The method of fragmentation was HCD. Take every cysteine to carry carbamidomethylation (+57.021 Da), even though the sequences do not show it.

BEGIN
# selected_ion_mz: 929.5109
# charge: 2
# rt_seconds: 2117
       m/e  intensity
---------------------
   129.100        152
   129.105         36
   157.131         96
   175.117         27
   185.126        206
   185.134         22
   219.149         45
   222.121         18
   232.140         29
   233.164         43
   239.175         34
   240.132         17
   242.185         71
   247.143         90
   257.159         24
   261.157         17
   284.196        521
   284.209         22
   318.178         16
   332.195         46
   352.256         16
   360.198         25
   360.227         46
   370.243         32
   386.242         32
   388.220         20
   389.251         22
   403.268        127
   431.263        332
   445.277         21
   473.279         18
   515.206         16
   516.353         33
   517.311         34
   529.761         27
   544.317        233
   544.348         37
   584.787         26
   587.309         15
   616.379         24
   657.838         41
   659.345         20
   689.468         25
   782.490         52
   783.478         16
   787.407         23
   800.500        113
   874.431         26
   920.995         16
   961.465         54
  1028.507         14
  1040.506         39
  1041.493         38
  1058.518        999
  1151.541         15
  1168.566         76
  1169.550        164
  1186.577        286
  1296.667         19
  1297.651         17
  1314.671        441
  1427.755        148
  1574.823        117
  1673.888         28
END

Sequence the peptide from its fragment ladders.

The precursor appears at m/z 929.5109 with charge 2+; its neutral mass is 1857.007 Da.

In the y series, reading runs from the C-terminus and begins at water plus a proton (19.018):
y1 175.117: +156.099 = R
y2 232.140: +57.023 = G
y3 360.198: +128.058 = Q
y4 473.279: +113.081 = L/I
y5 544.317: +71.038 = A
y6 659.345: +115.028 = D
y7 787.407: +128.062 = Q
y8 874.431: +87.024 = S
y9 961.465: +87.034 = S
y10 1058.518: +97.053 = P
y11 1186.577: +128.059 = Q
y12 1314.671: +128.094 = K
y13 1427.755: +113.084 = L/I
y14 1574.823: +147.068 = F
y15 1673.888: +99.065 = V
From the last y ion to the whole peptide (MH+): 184.13 = a gap that fits A + L/I (order open)

The b-ion series, read from the N-terminus, with a start of 1.007 (one proton):
b2 185.126: +184.119 = a gap that fits A + L/I (order open)
b3 284.196: +99.070 = V
b4 431.263: +147.067 = F
b5 544.348: +113.085 = L/I
b7 800.500: +256.152 = a gap that fits K + Q (order open)

From these steps alone: [184.119 Da]VFLKQPSSQDALQGR. I and L are not distinguished.

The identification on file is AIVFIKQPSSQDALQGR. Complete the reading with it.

The gap of 184.119 is AI, calculated 184.121.
Whole peptide: calculated 1857.011 Da, measured 1857.007.

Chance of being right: 99%
What each peak is:
157.13	a2
175.12	y1
185.13	b2
219.15	int. VF-CO
232.14	y2
233.16	int. FI-CO
242.19	int. IK
247.14	int. VF
257.16	int. KQ
261.16	int. FI
284.20	b3
360.20	y3
360.23	int. IVF
370.24	int. IKQ
389.25	int. FIK
403.27	a4
431.26	b4
473.28	y4
515.21	int. PSSQD
516.35	a5
517.31	int. FIKQ
529.76	y10++
544.32	y5
544.35	b5
584.79	y11-H2O++
657.84	y12++
659.35	y6
782.49	b7-H2O
783.48	b7-NH3
787.41	y7
800.50	b7
874.43	y8
921.00	p-NH3++
961.47	y9
1040.51	y10-H2O
1041.49	y10-NH3
1058.52	y10
1168.57	y11-H2O
1169.55	y11-NH3
1186.58	y11
1296.67	y12-H2O
1297.65	y12-NH3
1314.67	y12
1427.76	y13
1574.82	y14
1673.89	y15